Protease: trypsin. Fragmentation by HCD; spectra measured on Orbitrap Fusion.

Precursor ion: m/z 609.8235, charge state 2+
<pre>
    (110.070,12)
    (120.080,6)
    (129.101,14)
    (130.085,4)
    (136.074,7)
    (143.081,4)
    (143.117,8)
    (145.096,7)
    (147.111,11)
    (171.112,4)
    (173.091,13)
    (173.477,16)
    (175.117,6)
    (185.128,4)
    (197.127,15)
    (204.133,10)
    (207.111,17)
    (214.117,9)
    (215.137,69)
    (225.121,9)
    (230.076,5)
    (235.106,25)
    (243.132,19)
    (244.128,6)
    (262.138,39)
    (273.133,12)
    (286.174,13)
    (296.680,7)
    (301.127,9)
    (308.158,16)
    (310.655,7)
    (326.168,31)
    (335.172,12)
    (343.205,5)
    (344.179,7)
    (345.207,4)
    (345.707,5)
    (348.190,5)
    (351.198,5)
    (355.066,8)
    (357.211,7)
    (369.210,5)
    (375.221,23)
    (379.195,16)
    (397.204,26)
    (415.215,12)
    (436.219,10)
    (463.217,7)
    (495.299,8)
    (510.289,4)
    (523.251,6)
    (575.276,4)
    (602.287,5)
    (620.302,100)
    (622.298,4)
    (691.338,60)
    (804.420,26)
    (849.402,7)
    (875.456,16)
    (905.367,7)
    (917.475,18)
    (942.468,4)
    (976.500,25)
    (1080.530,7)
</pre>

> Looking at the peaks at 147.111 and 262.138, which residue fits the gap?
Gap of 115.027 observed, consistent with residue mass 115.027 for aspartate (D).

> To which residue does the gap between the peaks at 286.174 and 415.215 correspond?
The residue matching the gap of 129.041 is glutamate (E), residue mass 129.043.

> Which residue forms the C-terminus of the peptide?
Lysine, written K.

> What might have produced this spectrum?
ITAEIFAPNDK (confident)

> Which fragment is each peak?
120.080 -> F immonium; 129.101 -> y1-H2O; 130.085 -> y1-NH3; 147.111 -> y1; 197.127 -> b2-H2O; 215.137 -> b2; 244.128 -> y2-H2O; 262.138 -> y2; 286.174 -> b3; 397.204 -> b4-H2O; 415.215 -> b4; 510.289 -> b5-H2O; 691.338 -> y6; 804.420 -> y7

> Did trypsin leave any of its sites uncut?
Count: 0.

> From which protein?
Oxysterol-binding protein (ROHU_014920, A0A498NRA2), residues 650 to 660; it is shared, with other genes numbering 1.

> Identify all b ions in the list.
b2, b3 and b4.